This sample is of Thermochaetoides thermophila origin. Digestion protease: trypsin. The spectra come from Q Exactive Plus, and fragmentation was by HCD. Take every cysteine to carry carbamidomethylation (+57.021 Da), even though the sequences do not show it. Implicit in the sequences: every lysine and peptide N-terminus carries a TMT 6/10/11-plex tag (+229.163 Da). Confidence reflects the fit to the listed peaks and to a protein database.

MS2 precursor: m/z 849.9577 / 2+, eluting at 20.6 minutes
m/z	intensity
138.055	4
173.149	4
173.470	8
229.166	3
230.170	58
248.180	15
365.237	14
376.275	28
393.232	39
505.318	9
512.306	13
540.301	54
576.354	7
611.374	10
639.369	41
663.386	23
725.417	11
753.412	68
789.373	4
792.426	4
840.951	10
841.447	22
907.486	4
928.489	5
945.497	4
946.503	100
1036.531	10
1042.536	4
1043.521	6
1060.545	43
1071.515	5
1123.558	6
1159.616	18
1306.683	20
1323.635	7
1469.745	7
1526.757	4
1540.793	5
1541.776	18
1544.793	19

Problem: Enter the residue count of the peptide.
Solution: The peptide is 11 residues long.

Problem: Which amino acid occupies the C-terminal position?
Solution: Lysine, K.

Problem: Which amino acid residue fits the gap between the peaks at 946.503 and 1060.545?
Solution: A difference of 114.042 is observed; it matches asparagine (N), residue mass 114.043.

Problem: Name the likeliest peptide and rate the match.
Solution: YFVNPGESAEK, confident, 99%

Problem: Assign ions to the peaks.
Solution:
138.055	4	none
173.149	4	none
173.470	8	none
229.166	3	none
230.170	58	intact tag
248.180	15	none
365.237	14	a1
376.275	28	y1
393.232	39	b1
505.318	9	y2
512.306	13	a2
540.301	54	b2
576.354	7	y3
611.374	10	a3
639.369	41	b3
663.386	23	y4
725.417	11	a4
753.412	68	b4
789.373	4	none
792.426	4	y5
840.951	10	precursor-H2O++
841.447	22	precursor-NH3++
907.486	4	b6
928.489	5	y7-H2O
945.497	4	none
946.503	100	y7
1036.531	10	b7
1042.536	4	y8-H2O
1043.521	6	y8-NH3
1060.545	43	y8
1071.515	5	none
1123.558	6	b8
1159.616	18	y9
1306.683	20	y10
1323.635	7	b10
1469.745	7	none
1526.757	4	none
1540.793	5	none
1541.776	18	none
1544.793	19	none

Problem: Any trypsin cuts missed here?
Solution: The peptide contains none.

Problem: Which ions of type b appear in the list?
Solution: b1, b2, b3, b4, b6, b7, b8 and b10.

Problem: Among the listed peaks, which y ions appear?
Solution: y1, y2, y3, y4, y5, y7, y8, y9 and y10.

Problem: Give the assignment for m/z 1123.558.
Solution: Ion b8 is the peak at m/z 1123.558: the first 8 residues (YFVNPGES), charge 1+.